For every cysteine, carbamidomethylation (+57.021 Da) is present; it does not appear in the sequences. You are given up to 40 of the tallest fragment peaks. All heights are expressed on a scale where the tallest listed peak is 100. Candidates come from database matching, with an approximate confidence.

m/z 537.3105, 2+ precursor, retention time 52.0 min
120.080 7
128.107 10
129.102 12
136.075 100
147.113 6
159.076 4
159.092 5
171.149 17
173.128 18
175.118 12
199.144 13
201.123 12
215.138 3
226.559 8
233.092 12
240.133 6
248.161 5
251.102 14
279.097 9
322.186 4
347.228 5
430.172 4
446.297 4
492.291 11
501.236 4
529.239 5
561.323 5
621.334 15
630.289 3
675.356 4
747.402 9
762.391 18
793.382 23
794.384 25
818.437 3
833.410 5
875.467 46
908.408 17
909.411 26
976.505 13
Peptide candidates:
1) VVISQLQMR	0.99
Calculated mass: 1072.6063 Da
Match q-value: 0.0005
Taxon: Fervidobacterium pennivorans
Neutral mass: 1072.606 Da
Fragment annotation:
| m/z | ion |
|---|---|
| 171.149 | a2 |
| 175.118 | y1 |
| 199.144 | b2 |
| 675.356 | y5 |
| 762.391 | y6 |
| 875.467 | y7 |
Probable second peptide in the scan: VTGAWDVVTK, 2+, precursor 538.29. Ions: y1 147.113, b2 201.123, y2 248.161, y3 347.228, y4 446.297, y5 561.323, b6 630.289, y6 747.402, y7 818.437, y9 976.505

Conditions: The sample was prepared from Fervidobacterium pennivorans DSM 9078. Conditions of this sample: strain: DSM 9078; genome: CP003260. Enzymatic digestion was performed using trypsin. The instrument used was Orbitrap Exploris 480.